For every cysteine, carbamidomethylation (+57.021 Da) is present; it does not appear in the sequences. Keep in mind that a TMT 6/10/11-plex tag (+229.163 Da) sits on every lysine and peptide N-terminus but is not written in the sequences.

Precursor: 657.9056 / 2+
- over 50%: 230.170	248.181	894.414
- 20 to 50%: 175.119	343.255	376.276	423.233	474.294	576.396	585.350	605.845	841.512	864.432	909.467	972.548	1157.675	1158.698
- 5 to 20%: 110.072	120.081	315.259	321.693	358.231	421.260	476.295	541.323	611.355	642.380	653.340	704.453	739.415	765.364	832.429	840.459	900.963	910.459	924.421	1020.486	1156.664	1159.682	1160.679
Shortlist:
* IMHQTVK (prob. 99%)
Formula: C53[13C]8H105N13[15N]2O14S
Calculated monoisotopic mass: 1313.7895 Da
Precursor mass error: +5.4 ppm
Cleavages seen: 6 of 6
Protein: Hexokinase-1 (Hk1, P17710)
Residues the ladder does not order: none
Peak labels:
  376.276 y1
  576.396 y3
  704.453 y4
  841.512 y5
  421.260 y5++
  972.548 y6
  343.255 b1
  474.294 b2
  611.355 b3
  739.415 b4
  840.459 b5
  315.259 a1
  110.072 immonium H
  230.170 intact tag

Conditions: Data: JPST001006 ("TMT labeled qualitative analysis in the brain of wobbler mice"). Source species: Mus musculus. Digest: trypsin. Acquired on Q Exactive.